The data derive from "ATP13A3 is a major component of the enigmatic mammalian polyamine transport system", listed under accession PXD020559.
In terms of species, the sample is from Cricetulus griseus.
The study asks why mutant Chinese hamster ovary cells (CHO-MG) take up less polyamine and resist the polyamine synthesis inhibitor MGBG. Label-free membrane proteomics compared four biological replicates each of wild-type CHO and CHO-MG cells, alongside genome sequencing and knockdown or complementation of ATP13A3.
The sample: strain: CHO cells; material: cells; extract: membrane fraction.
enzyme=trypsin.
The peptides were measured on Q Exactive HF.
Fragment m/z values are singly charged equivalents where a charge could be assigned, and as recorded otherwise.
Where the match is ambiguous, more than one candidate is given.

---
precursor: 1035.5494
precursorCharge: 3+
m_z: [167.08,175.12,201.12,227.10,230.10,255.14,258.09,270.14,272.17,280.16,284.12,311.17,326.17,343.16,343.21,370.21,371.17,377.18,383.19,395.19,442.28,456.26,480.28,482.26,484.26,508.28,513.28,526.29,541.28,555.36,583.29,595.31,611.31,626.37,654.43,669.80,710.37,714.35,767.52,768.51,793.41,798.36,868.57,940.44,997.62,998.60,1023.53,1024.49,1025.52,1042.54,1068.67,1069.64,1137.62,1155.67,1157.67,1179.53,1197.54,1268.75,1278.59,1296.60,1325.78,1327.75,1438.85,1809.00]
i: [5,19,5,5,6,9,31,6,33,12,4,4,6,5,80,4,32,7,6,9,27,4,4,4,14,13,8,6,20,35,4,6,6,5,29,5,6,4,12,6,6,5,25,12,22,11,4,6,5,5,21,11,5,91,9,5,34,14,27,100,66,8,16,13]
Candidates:
#1 VAAGAETGGPEGAEVPC[Carbamidomethyl]LLGISAETLVLVAPR [99%]
Monoisotopic mass: 3103.6224 Da; Bond coverage: 18 of 31; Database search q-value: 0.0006; Precursor neutral mass: 3103.626 Da; Order taken from the database: V1-A5, E6-G9, P10-E11, G12-E14, P16-L18, S22-A23
Fragment assignments: y1 at 175.12 | internal IS at 201.12 | internal PE at 227.10 | internal PC[Carbamidomethyl]-CO at 230.10 | y2-NH3 at 255.14 | internal PC[Carbamidomethyl] at 258.09 | y2 at 272.17 | internal GPE at 284.12 | y3 at 343.21 | b5 at 370.21 | internal PC[Carbamidomethyl]L at 371.17 | y4 at 442.28 | internal PC[Carbamidomethyl]LL at 484.26 | internal PC[Carbamidomethyl]LLG at 541.28 | y5 at 555.36 | y12-NH3^2 at 626.37 | y6 at 654.43 | b9 at 714.35 | y7 at 767.52 | y8 at 868.57 | b11 at 940.44 | y9 at 997.62 | y11 at 1155.67 | b14-H2O at 1179.53 | b14 at 1197.54 | y12 at 1268.75 | b15-H2O at 1278.59 | b15 at 1296.60 | y13 at 1325.78 | y14 at 1438.85 | y17 at 1809.00